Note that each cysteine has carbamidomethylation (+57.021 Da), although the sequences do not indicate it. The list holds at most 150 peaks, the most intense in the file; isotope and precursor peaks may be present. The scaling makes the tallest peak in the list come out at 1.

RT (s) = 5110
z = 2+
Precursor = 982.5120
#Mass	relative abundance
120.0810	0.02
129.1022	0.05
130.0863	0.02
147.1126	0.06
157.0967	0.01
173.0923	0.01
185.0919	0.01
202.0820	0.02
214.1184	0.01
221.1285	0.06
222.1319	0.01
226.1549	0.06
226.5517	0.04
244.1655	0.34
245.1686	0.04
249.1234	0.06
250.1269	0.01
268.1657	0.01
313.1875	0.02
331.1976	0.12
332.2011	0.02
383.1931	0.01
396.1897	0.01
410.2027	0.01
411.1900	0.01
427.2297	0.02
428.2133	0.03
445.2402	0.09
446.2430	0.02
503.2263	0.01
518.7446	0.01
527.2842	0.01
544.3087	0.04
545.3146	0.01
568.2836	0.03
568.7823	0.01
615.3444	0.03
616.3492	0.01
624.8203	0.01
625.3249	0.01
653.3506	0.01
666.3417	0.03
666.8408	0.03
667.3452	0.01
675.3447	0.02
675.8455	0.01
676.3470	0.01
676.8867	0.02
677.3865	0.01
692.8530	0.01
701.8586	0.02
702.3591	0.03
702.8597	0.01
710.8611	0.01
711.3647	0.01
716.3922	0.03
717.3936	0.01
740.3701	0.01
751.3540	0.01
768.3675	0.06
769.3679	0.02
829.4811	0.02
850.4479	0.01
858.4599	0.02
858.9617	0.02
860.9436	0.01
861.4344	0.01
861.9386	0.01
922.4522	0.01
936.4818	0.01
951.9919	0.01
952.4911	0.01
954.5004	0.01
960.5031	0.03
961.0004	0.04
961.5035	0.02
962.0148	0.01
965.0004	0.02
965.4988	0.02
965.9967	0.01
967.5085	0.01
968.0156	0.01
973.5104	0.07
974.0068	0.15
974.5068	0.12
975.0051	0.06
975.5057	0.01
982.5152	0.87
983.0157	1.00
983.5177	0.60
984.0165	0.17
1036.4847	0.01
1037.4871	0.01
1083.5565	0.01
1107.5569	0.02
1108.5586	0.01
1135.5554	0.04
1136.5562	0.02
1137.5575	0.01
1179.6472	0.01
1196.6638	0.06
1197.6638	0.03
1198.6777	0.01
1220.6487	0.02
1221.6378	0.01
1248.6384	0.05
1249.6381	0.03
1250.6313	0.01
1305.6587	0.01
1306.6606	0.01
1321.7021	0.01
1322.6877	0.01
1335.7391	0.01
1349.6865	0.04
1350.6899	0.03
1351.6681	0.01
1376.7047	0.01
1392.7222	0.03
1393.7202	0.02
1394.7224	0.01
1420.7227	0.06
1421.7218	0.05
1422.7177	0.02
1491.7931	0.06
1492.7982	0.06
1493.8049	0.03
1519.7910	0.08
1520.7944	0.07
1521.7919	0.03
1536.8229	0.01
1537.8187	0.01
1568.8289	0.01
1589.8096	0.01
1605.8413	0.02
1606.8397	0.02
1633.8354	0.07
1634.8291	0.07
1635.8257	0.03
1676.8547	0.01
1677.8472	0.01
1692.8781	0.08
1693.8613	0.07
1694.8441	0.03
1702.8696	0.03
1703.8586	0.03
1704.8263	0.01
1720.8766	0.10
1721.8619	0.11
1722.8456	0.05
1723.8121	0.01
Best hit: TFFSERPGNVLTAVNSPK - high
Formula: C88H138N24O27
Bonds covered: 14 of 17
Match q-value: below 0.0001
Protein: Serine-pyruvate aminotransferase/archaeal aspartate aminotransferase (Ferpe_0342, H9UAE0)
Species: Fervidobacterium pennivorans
Measured neutral mass: 1963.009 Da
Ion assignments:
147.1126  y1
244.1655  y2
331.1976  y3
445.2402  y4
544.3087  y5
615.3444  y6
716.3922  y7
829.4811  y8
1196.6638  y12
676.8867  y13++
1568.8289  y15
858.4599  y16++
249.1234  b2
396.1897  b3
768.3675  b6
922.4522  b8
1036.4847  b9
518.7446  b9++
1135.5554  b10
568.2836  b10++
1248.6384  b11
624.8203  b11++
1349.6865  b12
675.3447  b12++
1420.7227  b13
710.8611  b13++
1519.7910  b14
1633.8354  b15
1720.8766  b16
860.9436  b16++
129.1022  y1-H2O
130.0863  y1-NH3
226.1549  y2-H2O
313.1875  y3-H2O
427.2297  y4-H2O
428.2133  y4-NH3
527.2842  y5-NH3
1179.6472  y12-NH3
1335.7391  y13-NH3
666.3417  b12-H2O++
701.8586  b13-H2O++
702.3591  b13-NH3++
1702.8696  b16-H2O
221.1285  a2
740.3701  a6
1107.5569  a10
1220.6487  a11
1392.7222  a13
1491.7931  a14
1605.8413  a15
1692.8781  a16
973.5104  precursor-H2O++
974.0068  precursor-NH3++
982.5152  precursor++
157.0967  internal SP-CO
173.0923  internal TA
185.0919  internal SP
202.0820  internal NS
214.1184  internal NV
120.0810  imm(F)
222.1319  a2 13C
245.1686  y2 13C
250.1269  b2 13C
332.2011  y3 13C
446.2430  y4 13C
545.3146  y5 13C
568.7823  b10++ 13C
616.3492  y6 13C
625.3249  b11++ 13C
666.8408  b12-H2O++ 13C
667.3452  b12-H2O++ 13C2
675.8455  b12++ 13C
676.3470  b12++ 13C2
677.3865  y13++ 13C
702.8597  b13-NH3++ 13C
711.3647  b13++ 13C
717.3936  y7 13C
769.3679  b6 13C
858.9617  y16++ 13C
974.5068  precursor-NH3++ 13C
975.0051  precursor-NH3++ 13C2
975.5057  precursor-NH3++ 13C3
983.0157  precursor++ 13C
983.5177  precursor++ 13C2
984.0165  precursor++ 13C3
1037.4871  b9 13C
1108.5586  a10 13C
1136.5562  b10 13C
1137.5575  b10 13C2
1197.6638  y12 13C
1198.6777  y12 13C2
1249.6381  b11 13C
1250.6313  b11 13C2
1350.6899  b12 13C
1393.7202  a13 13C
1394.7224  a13 13C2
1421.7218  b13 13C
1422.7177  b13 13C2
1492.7982  a14 13C
1493.8049  a14 13C2
1520.7944  b14 13C
1521.7919  b14 13C2
1606.8397  a15 13C
1634.8291  b15 13C
1635.8257  b15 13C2
1703.8586  b16-H2O 13C

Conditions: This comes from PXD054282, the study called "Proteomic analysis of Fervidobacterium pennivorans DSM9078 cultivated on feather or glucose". The sample was obtained from Fervidobacterium pennivorans DSM 9078. The sample: strain: DSM 9078; genome: CP003260. Protease: trypsin. Spectra from Orbitrap Exploris 480.